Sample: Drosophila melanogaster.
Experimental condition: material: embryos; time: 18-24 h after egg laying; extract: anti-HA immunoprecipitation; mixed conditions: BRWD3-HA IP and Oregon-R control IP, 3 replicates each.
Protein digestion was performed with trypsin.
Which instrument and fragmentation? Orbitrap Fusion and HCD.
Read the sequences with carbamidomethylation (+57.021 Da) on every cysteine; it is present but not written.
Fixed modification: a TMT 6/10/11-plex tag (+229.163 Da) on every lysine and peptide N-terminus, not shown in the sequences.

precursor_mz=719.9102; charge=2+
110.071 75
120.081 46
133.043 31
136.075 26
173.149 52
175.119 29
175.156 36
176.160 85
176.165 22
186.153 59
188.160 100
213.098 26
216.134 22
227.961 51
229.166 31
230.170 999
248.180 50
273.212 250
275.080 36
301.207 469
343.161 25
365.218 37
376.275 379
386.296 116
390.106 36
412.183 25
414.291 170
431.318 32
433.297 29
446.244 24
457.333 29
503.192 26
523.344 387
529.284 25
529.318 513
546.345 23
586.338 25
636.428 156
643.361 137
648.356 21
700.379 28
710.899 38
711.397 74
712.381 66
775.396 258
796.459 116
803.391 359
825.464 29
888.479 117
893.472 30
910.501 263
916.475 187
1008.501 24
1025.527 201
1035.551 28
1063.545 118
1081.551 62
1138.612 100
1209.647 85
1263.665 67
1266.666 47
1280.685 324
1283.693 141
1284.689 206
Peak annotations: 376.28 y1+ +K, 523.34 y2+ +F, 636.43 y3+ +I, 796.46 y4+ +C, 910.50 y5+ +N, 1025.53 y6+ +D, 1138.61 y7+ +I, 301.21 b1+ +A, 414.29 b2+ +I, 529.32 b3+ +D, 643.36 b4+ +N, 803.39 b5+ +C, 916.48 b6+ +I, 1063.55 b7+ +F, 893.47 y5-NH3+, 1008.50 y6-NH3+, 273.21 a1+, 386.30 a2+, 775.40 a5+, 888.48 a6+, 1035.55 a7+, 710.90 precursor-H2O++, 711.40 precursor-NH3++, 275.08 int. NC, 343.16 int. IDN, 390.11 int. DNC, 503.19 int. IDNC, 120.08 imm(F), 133.04 imm(C(cam)), 230.17 whole tag
Match: AIDNCIFK
Confidence: 0.99
Theoretical neutral mass: 1437.8056 Da
Intensity explained: 74%
Organism: Drosophila melanogaster
Observed mass: 1437.806 Da